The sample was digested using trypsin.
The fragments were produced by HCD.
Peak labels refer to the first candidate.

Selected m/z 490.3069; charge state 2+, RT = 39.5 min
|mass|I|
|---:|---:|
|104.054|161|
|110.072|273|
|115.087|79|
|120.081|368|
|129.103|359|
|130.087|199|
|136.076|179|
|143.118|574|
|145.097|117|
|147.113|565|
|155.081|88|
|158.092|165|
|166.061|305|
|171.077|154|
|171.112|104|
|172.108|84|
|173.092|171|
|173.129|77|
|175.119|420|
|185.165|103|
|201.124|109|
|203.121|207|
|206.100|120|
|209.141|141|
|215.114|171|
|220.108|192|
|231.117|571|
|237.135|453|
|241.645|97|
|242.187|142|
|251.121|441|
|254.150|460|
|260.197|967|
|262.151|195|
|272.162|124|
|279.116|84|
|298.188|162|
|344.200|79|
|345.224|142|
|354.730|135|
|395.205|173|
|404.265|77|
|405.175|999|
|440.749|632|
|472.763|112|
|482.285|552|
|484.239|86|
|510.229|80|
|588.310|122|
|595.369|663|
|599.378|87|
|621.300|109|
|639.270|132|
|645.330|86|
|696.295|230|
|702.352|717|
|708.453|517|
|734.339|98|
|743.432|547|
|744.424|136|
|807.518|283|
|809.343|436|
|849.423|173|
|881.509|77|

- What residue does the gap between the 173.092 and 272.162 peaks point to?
  The peaks are 99.070 apart, matching valine (V) with residue mass 99.068.

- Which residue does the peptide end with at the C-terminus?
  R = arginine.

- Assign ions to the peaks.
  110.072 -> imm. H | 145.097 -> a2 | 155.081 -> b2-H2O | 158.092 -> y1-NH3 | 173.092 -> b2 | 175.119 -> y1 | 241.645 -> y4²⁺ | 254.150 -> b3-H2O | 272.162 -> b3 | 298.188 -> y5²⁺ | 345.224 -> y3 | 354.730 -> y6²⁺ | 404.265 -> y7²⁺ | 482.285 -> y4 | 595.369 -> y5 | 708.453 -> y6 | 807.518 -> y7

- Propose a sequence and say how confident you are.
  ATVILHAVR
Confidence: very high, 99%